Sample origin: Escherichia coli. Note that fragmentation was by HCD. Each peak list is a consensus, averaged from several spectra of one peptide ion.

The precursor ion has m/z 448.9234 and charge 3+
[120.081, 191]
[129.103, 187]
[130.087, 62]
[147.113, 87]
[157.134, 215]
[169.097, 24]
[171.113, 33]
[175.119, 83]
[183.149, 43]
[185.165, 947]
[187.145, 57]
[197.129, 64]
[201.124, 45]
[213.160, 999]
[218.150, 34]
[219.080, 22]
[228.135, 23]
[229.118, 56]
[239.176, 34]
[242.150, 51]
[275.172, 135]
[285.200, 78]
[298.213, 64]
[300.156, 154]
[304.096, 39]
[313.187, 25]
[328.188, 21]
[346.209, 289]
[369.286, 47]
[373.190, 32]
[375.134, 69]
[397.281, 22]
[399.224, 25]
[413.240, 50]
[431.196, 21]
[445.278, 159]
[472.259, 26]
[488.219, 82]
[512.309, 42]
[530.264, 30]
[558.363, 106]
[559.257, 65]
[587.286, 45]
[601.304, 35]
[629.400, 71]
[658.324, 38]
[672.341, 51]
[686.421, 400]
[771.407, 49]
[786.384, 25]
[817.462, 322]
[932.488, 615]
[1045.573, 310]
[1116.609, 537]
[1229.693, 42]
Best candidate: VLALDM(+15.99)GALVAGAK
Confidence: 99%
Alternative assignments: none found
Chemical formula: C59H105N15O18S
Monoisotopic mass: 1343.7483 Da
Protein match: Chaperone protein ClpB (clpB, P63284)
Order not fixed by the main ion series: V1-L2, A3-L4
Labelled peaks:
ion	m/z
y1-H2O	129.103
y1-NH3	130.087
y1	147.113
internal-VA	171.113
a2	185.165
y2-NH3	201.124
b2	213.160
y2	218.150
internal-VAG	228.135
internal-LD	229.118
internal-GAL	242.150
y3	275.172
internal-LAL	298.213
internal-ALD	300.156
y4	346.209
a4	369.286
b4	397.281
internal-LALD	413.240
y5	445.278
b5	512.309
y6	558.363
y7	629.400
y8	686.421